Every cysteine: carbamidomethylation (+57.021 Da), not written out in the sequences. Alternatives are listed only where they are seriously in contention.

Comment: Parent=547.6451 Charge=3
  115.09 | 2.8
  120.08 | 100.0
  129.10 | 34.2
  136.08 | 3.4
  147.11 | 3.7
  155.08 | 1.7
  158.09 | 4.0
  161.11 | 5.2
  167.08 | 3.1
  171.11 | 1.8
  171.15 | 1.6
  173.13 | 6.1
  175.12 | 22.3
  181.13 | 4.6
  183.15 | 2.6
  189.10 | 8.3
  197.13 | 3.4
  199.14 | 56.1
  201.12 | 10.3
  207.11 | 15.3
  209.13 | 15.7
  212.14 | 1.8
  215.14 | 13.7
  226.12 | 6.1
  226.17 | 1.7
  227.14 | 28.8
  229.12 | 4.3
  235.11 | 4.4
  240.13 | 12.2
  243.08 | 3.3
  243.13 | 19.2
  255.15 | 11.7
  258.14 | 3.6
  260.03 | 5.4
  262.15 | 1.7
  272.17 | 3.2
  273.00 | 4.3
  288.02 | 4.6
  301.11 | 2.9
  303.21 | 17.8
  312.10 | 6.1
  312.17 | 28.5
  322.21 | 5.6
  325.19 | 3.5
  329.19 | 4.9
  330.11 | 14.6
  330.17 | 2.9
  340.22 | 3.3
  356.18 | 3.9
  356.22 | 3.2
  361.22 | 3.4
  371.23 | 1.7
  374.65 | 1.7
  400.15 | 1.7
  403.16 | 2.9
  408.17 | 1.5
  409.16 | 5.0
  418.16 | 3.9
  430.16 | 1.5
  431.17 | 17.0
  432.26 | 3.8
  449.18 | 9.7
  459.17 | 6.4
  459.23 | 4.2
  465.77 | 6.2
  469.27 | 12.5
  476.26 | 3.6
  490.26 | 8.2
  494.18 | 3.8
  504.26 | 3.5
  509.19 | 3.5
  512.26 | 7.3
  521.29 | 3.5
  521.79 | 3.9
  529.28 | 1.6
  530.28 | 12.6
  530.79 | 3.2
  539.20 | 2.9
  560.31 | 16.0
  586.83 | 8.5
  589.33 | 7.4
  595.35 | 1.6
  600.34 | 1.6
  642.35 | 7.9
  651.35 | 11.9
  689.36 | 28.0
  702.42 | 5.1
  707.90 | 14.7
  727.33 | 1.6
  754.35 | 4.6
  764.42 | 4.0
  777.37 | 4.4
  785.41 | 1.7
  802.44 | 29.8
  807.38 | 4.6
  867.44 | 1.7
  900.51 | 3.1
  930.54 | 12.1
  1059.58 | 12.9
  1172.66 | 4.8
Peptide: [+26.0157]-LSLEIEKLEQEKR 0.80
Measured neutral mass: 1639.913 Da
Identified fragments: 158.09 -> y1-NH3+ | 175.12 -> y1+ | 199.14 -> a2+ | 209.13 -> b2-H2O+ | 227.14 -> b2+ | 303.21 -> y2+ | 322.21 -> b3-H2O+ | 330.17 -> int. SLE | 340.22 -> b3+ | 356.22 -> int. LEI | 371.23 -> int. IEK | 432.26 -> y3+ | 465.77 -> y7++ | 469.27 -> b4+ | 521.29 -> y8-H2O++ | 521.79 -> y8-H2O++ iso1 | 560.31 -> y4+ | 586.83 -> y9++ | 642.35 -> y10-H2O++ | 651.35 -> y10++ | 689.36 -> y5+ | 707.90 -> y11++ | 785.41 -> y6-NH3+ | 802.44 -> y6+ | 930.54 -> y7+ | 1059.58 -> y8+ | 1172.66 -> y9+

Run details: The digesting enzyme was trypsin.